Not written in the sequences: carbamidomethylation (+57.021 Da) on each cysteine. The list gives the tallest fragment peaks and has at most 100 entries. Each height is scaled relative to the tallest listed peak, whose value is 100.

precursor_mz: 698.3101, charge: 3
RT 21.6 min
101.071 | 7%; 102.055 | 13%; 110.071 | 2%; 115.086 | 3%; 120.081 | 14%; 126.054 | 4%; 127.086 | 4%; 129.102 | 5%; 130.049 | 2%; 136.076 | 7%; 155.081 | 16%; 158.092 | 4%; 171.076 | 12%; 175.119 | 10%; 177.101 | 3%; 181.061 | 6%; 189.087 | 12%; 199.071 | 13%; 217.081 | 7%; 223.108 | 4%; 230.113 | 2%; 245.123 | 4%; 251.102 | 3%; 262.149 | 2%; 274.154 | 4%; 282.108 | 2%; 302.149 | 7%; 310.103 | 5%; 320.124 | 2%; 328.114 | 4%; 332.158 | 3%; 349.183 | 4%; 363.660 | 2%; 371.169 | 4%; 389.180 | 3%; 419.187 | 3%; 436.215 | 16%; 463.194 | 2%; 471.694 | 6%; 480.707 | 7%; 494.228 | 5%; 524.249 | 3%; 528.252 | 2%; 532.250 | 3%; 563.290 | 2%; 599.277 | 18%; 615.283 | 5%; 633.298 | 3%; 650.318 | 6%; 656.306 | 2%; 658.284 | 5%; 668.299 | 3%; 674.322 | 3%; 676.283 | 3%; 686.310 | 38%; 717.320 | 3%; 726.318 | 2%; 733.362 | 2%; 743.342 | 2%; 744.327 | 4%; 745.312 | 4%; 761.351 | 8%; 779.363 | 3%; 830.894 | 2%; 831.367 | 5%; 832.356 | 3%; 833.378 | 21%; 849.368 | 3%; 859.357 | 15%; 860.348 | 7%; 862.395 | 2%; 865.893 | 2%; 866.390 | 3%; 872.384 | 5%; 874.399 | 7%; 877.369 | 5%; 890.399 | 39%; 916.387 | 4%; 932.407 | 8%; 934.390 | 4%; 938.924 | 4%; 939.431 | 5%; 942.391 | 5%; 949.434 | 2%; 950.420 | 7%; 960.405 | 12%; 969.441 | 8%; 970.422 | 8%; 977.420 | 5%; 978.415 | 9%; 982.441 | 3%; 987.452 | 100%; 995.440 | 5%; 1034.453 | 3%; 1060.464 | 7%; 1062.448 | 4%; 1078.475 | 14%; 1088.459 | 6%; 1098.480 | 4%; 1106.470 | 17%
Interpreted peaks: {"y1+": 175.119, "y2+": 262.149, "y3+": 349.183, "y4+": 436.215, "y5+": 599.277, "y6+": 686.310, "y7+": 833.378, "y8+": 890.399, "y9+": 987.452, "y9++": 494.228, "y15++": 830.894, "y16++": 874.399, "y17++": 938.924, "y18++": 982.441, "b2+": 217.081, "b6+": 676.283, "b8+": 877.369, "b9+": 978.415, "b10+": 1106.470, "b17++": 916.387, "y1-NH3+": 158.092, "y2-NH3+": 245.123, "y3-NH3+": 332.158, "y4-NH3+": 419.187, "y6-H2O+": 668.299, "y8-H2O+": 872.384, "y9-H2O+": 969.441, "y9-NH3+": 970.422, "y10-NH3+": 1098.480, "y16-NH3++": 865.893, "b2-H2O+": 199.071, "b3-H2O+": 328.114, "b6-H2O+": 658.284, "b7-H2O+": 745.312, "b8-H2O+": 859.357, "b9-H2O+": 960.405, "b9-H2O++": 480.707, "b10-H2O+": 1088.459, "a1+": 102.055, "a2+": 189.087, "a8+": 849.368, "a9+": 950.420, "a10+": 1078.475, "int. PG-CO": 127.086, "int. PG": 155.081, "int. SY-CO": 223.108, "int. TQ": 230.113, "int. SY": 251.102, "int. PGF": 302.149, "int. PGFS": 389.180, "immonium Q": 101.071, "immonium F": 120.081, "immonium Y": 136.076, "y16-NH3++ isotope": 866.390, "y17++ isotope": 939.431}
Matches:
- ESESSRSNTQPGFSYSSSR 0.99
Modified residues: none; Measured neutral mass: 2091.908 Da; Residues the ladder does not order: S5-R6, S7-N8

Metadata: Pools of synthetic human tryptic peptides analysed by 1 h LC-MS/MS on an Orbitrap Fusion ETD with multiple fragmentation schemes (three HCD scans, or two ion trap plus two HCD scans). Experimental condition: run type: standard. Peptides were fragmented with HCD. These are synthetic peptides, not a digest.